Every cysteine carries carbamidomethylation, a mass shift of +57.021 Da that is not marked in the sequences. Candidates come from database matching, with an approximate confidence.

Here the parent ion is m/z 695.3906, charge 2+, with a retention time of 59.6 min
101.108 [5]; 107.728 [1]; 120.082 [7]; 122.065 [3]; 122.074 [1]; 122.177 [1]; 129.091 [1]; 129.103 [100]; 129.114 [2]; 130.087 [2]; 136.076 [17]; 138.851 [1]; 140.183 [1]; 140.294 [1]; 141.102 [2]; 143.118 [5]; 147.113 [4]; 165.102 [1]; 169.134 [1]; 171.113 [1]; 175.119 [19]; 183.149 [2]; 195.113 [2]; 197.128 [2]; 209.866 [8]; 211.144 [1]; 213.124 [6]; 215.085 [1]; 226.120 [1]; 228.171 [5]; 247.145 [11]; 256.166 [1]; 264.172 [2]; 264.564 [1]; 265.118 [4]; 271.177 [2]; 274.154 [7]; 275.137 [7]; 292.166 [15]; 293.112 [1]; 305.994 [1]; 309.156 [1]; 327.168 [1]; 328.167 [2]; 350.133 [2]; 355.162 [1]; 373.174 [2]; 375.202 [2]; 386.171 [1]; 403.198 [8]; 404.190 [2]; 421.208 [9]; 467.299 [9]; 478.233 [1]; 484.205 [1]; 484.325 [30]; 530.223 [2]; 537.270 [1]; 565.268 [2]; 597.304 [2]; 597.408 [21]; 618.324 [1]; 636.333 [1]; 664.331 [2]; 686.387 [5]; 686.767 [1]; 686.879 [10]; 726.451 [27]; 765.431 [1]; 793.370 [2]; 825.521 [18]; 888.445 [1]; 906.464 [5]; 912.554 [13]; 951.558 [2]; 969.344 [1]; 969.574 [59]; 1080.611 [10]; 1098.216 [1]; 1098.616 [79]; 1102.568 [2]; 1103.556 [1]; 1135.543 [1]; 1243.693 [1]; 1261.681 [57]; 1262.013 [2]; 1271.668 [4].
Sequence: KYEGSVEIPVLR
Confidence in the match: confident, 99%
Precursor mass error: +0.2 ppm | Intensity explained: 70% | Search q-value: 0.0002 | Neutral mass: 1388.767 Da | Order taken from the database: P9-L11
Identified fragments: y1 +R 175.119, y4 +PVL 484.325, y5 +I 597.408, y6 +E 726.451, y7 +V 825.521, y8 +S 912.554, y9 +G 969.574, y10 +E 1098.616, y11 +Y 1261.681, b2 +KY 292.166, b3 +E 421.208, b4 +G 478.233, b5 +S 565.268, b6 +V 664.331, b7 +E 793.370, b8 +I 906.464, y2-NH3 271.177, y4-NH3 467.299, y9-H2O 951.558, y10-H2O 1080.611, b2-H2O 274.154, b2-NH3 275.137, b3-H2O 403.198, b8-H2O 888.445, a1 101.108, a2 264.172, a5 537.270, a6 636.333, p-H2O^2+ 686.387, p-NH3^2+ 686.879, internal PV-CO 169.134, internal IP-CO 183.149, internal PV 197.128, internal IP 211.144, internal YE-CO 265.118, internal YE 293.112, internal YEG 350.133, internal EGSV 373.174, immonium R 129.114, immonium Y 136.076

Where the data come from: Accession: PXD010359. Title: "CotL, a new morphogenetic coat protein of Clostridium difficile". The sample originates from Clostridioides difficile 630. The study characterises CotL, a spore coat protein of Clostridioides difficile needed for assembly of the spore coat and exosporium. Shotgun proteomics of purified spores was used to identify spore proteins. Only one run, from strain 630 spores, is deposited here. Experimental condition: strain: 630; material: spores; extract: total spore proteins, urea 8 M. Protein cleavage by trypsin. Run on Q Exactive HF, fragmented with HCD.